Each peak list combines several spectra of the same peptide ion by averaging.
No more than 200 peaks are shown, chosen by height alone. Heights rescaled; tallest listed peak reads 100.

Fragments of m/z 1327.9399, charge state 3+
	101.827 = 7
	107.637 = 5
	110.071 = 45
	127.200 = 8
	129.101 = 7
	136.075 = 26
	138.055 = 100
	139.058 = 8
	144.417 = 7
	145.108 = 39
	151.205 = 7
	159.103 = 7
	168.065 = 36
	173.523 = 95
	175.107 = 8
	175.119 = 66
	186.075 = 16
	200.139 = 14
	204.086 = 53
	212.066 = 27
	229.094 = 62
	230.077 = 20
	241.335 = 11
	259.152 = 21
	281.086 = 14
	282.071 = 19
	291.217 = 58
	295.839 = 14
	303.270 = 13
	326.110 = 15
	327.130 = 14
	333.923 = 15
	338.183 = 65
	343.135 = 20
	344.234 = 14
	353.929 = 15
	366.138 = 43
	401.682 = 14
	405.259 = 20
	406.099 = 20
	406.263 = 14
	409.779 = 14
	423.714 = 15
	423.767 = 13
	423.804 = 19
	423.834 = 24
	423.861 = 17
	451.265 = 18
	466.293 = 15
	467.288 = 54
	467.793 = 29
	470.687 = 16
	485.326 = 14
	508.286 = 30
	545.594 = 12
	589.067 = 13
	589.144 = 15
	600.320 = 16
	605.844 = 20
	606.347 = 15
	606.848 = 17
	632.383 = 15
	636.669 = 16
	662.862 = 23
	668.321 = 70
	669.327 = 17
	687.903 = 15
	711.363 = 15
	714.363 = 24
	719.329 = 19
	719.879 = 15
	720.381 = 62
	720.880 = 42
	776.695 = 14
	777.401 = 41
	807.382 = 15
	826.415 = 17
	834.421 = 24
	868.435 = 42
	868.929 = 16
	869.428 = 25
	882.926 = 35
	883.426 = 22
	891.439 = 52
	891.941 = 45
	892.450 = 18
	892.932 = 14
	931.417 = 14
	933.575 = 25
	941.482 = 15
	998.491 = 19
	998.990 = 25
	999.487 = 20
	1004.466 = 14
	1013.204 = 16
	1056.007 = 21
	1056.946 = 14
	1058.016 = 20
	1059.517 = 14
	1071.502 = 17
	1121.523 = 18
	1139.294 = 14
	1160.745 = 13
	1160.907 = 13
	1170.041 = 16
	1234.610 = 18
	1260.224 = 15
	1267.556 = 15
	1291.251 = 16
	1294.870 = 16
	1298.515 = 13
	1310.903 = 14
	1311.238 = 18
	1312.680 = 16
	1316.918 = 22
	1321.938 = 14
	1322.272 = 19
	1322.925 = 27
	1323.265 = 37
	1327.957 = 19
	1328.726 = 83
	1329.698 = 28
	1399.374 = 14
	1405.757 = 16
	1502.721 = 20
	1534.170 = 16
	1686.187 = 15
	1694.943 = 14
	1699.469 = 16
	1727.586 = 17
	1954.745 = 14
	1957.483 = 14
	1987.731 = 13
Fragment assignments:
* 136.075 = imm. Y
* 145.108 = cleaved tag
* 175.119 = y1
* 338.183 = y2
* 343.135 = NNN internal
* 409.779 = b3^2
* 451.265 = y3
* 467.288 = b4^2
* 467.793 = b4^2 M+1
* 508.286 = y4
* 605.844 = b6^2
* 606.347 = b6^2 M+1
* 606.848 = b6^2 M+2
* 662.862 = b7^2
* 668.321 = y5
* 669.327 = y5 M+1
* 720.381 = b8^2
* 720.880 = b8^2 M+1
* 777.401 = b9^2
* 834.421 = b10^2
* 868.435 = y7
* 869.428 = y7 M+1
* 882.926 = b11-NH3^2
* 883.426 = b11-NH3^2 M+1
* 891.439 = b11^2
* 891.941 = b11^2 M+1
* 892.450 = b11^2 M+2
* 933.575 = b4
* 998.491 = b13^2
* 998.990 = b13^2 M+1
* 999.487 = b13^2 M+2
* 1321.938 = parent-H2O^3
* 1322.272 = parent-H2O^3 M+1
* 1327.957 = parent^3
Top candidate: (itraq4)-K(itraq4)K(itraq4)EDYNNDNNNVDNMNNSNNQSDSIC(cam)GIYR - 99%
Modifications: an iTRAQ 4-plex tag on the N-terminus, an iTRAQ 4-plex tag on K1, an iTRAQ 4-plex tag on K2 and carbamidomethylation on C26; Chemical formula: C152[13C]9H253N50[15N]3O61S2; Explained intensity: 35%; Bonds covered: 15 of 29; Stretches of unproven order: K1-E3, Y5-N6, V12-D13, N14-D23, S24-I25

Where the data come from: Biological source: Plasmodium falciparum. Precursor fragmentation: HCD.